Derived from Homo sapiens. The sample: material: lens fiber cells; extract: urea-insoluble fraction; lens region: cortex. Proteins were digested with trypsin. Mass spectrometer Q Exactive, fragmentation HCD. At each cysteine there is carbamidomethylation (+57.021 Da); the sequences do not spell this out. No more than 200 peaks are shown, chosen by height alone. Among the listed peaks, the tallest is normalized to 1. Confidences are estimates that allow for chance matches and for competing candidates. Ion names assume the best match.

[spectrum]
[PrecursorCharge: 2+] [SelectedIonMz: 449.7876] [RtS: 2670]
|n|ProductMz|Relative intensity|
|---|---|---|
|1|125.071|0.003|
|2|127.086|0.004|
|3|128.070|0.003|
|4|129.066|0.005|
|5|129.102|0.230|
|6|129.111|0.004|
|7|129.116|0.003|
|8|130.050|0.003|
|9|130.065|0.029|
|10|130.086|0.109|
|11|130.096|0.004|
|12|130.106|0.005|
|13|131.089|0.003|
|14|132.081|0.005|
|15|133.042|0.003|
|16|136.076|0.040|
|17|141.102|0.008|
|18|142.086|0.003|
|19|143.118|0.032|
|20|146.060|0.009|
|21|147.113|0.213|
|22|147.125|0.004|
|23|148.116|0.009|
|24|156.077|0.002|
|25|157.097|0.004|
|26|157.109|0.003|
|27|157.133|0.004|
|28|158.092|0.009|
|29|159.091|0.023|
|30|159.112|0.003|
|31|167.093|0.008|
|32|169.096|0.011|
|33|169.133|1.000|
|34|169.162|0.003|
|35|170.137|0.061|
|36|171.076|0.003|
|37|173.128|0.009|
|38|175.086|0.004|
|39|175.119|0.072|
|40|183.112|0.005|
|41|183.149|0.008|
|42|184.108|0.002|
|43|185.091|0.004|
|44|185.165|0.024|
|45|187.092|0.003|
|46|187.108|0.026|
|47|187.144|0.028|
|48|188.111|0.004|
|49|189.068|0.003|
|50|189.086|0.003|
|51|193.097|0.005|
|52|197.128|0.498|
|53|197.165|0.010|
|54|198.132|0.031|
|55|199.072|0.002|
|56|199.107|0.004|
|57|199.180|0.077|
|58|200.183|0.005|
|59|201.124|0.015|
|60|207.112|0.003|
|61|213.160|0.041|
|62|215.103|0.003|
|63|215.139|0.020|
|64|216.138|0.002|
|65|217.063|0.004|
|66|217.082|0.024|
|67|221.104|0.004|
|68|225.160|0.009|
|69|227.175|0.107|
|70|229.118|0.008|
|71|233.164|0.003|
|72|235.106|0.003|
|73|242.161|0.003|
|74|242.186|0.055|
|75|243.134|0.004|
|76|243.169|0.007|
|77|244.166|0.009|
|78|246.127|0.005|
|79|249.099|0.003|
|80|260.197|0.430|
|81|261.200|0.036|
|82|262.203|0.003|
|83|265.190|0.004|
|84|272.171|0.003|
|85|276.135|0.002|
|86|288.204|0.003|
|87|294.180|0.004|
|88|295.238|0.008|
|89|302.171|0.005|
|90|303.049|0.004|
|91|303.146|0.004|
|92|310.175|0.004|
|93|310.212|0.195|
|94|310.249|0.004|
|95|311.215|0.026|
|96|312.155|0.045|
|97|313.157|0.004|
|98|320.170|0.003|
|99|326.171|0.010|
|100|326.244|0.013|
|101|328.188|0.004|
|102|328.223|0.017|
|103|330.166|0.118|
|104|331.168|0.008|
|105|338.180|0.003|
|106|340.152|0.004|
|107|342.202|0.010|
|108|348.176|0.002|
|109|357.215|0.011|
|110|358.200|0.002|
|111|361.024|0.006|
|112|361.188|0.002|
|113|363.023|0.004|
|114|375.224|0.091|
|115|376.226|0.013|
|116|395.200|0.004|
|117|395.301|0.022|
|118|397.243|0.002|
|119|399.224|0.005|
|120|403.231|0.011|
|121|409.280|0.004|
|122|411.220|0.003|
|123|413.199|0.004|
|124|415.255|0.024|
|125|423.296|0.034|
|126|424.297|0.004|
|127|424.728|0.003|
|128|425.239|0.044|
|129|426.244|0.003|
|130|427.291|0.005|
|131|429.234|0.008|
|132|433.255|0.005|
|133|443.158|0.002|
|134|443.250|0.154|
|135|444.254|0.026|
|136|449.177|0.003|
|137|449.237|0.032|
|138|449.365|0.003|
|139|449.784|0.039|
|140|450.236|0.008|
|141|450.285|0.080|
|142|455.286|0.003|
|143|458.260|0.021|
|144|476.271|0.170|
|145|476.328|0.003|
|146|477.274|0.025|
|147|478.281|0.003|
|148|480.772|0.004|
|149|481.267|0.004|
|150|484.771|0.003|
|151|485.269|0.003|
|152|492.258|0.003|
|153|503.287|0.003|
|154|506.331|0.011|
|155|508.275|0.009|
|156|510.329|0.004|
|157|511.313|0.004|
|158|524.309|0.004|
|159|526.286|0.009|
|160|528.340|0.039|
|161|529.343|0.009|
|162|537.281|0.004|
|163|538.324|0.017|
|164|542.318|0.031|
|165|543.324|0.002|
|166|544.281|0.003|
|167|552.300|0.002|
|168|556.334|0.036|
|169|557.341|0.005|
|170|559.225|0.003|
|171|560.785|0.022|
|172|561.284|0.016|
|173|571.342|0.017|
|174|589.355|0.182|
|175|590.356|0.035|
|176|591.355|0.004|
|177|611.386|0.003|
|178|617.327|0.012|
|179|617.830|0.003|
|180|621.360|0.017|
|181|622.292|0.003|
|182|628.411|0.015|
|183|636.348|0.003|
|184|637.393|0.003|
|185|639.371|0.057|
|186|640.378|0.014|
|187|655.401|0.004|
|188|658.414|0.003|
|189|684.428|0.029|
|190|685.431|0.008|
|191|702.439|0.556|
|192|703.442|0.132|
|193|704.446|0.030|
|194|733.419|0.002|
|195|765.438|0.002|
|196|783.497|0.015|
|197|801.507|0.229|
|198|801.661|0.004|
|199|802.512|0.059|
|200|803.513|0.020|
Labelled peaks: 169.133: a2; 702.439: y6; 197.128: b2; 260.197: y2; 129.102: y1-H2O; 801.507: y7; 147.113: y1; 310.212: b3; 589.355: y5; 476.271: y4; 443.250: int. LLTD; 703.442: y6 iso1; 330.166: int. LTD; 130.086: y1-NH3; 227.175: int. LL; 375.224: y3; 199.180: int. LL-CO; 170.137: a2 iso1; 802.512: y7 iso1; 639.371: b6; 242.186: y2-H2O; 312.155: int. LTD-H2O; 213.160: int. VL; 449.784: parent^2; 261.200: y2 iso1; 590.356: y5 iso1; 423.296: b4; 198.132: b2 iso1; 704.446: y6 iso2; 684.428: y6-H2O; 187.144: int. LT-CO; 444.254: int. LLTD iso1; 311.215: b3 iso1; 477.274: y4 iso1; 217.082: int. TD; 185.165: int. VL-CO; 395.301: a4; 458.260: y4-H2O; 803.513: y7 iso2; 215.139: int. LT; 571.342: y5-H2O; 621.360: b6-H2O; 328.223: int. LLT; 201.124: int. DL-CO; 783.497: y7-H2O; 640.378: b6 iso1; 326.244: int. VLL; 376.226: y3 iso1; 357.215: y3-H2O; 506.331: b5-H2O; 148.116: y1 iso1; 331.168: int. LTD iso1; 229.118: int. DL; 685.431: y6-H2O iso1; 243.169: y2-NH3; 427.291: int. VLLT; 200.183: int. LL-CO iso1; 424.297: b4 iso1; 591.355: y5 iso2; 313.157: int. LTD-H2O iso1; 478.281: y4 iso2; 262.203: y2 iso2; 131.089: y1-NH3 iso1; 189.086: int. TD-CO; 199.072: int. TD-H2O; 358.200: y3-NH3
Best hit: PVLLTDLK
Conf.: confident
Mods: none
Formula: C42H75N9O12
Precursor mass error: +7.9 ppm
Intensity explained: 83%
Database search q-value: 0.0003
Measured neutral mass: 897.561 Da
Specificity: one end was not made by the enzyme
Order not shown by the fragments: none